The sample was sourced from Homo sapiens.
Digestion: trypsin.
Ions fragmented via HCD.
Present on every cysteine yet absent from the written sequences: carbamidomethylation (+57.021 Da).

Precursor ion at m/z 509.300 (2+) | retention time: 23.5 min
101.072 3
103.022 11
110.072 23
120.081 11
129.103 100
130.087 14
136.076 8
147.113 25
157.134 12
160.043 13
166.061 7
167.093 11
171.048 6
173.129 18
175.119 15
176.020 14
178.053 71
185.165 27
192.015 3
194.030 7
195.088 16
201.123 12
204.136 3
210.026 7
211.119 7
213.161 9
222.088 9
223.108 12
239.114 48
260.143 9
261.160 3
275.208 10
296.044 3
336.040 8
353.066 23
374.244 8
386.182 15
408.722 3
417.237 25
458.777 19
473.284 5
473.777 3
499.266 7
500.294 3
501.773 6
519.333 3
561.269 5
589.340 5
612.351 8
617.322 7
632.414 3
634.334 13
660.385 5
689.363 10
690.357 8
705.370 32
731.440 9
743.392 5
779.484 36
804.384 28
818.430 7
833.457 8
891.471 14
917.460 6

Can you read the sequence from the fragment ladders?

Charge 2+ and m/z 509.300 put the neutral mass of the precursor at 1016.585 Da.

The y ions, taken from the C-terminus, build up from water plus a proton (19.018):
y1 147.113: +128.095 = K
y2 275.208: +128.095 = K
y4 519.333: +244.125 = a gap that fits F + P, or L/I + M (order open)
y5 632.414: +113.081 = L/I
y6 779.484: +147.070 = F
Between the last y ion and the whole peptide (MH+): 238.11 = a gap that fits H + T (order open)

b series read N-terminus first; origin at a proton (1.007):
b2 239.114: +238.107 = a gap that fits H + T (order open)
b3 386.182: +147.068 = F
b4 499.266: +113.084 = L/I
b5 612.351: +113.085 = L/I
b6 743.392: +131.041 = M
Mass difference, last b ion to MH+ minus H2O: 256.19 = perhaps K + K

That gives [238.107 Da]FLLMKK; these steps do not settle the rest. L stands for leucine or isoleucine, which have the same mass.

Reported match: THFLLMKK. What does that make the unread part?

238.107: TH, 238.107 by calculation
The peptide's calculated mass is 1016.584 Da.

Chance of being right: 0.99
Explained peaks: H immonium = 110.072 | F immonium = 120.081 | y1-H2O = 129.103 | y1-NH3 = 130.087 | y1 = 147.113 | a2 = 211.119 | b2 = 239.114 | y2 = 275.208 | internal FLL = 374.244 | b3 = 386.182 | y7^2 = 458.777 | b4 = 499.266 | prec-H2O^2 = 500.294 | y4 = 519.333 | b5 = 612.351 | y5 = 632.414 | b6 = 743.392 | y6 = 779.484